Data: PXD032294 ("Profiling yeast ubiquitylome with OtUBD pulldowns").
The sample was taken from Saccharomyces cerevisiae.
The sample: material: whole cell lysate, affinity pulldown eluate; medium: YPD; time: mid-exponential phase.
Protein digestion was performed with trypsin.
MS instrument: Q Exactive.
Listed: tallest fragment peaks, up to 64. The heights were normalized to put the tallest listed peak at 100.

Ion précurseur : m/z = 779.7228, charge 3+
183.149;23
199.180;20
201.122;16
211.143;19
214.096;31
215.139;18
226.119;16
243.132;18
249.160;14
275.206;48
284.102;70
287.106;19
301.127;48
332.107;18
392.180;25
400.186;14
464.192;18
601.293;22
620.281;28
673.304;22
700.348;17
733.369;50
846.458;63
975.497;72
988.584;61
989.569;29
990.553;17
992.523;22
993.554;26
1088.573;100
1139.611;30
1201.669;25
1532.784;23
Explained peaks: 201.122 (internal-IS), 215.139 (internal-EI-CO), 243.132 (internal-EI), 275.206 (y2), 284.102 (b2-NH3), 301.127 (b2), 332.107 (internal-SDE), 392.180 (internal-YLD), 464.192 (b3), 620.281 (y5), 733.369 (y6), 846.458 (y7), 975.497 (y8), 1088.573 (y9), 1201.669 (y10), 1532.784 (y13)
Likeliest peptide: WNYLDISDEIIELIDDDKK
Confidence in the match: high
Modified residues: none
Precursor mass error: +1.8 ppm
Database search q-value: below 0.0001
Organism: Saccharomyces cerevisiae
Neutral mass: 2336.147 Da
Order not fixed by the main ion series: W1-N2, L4-I6, S7-E9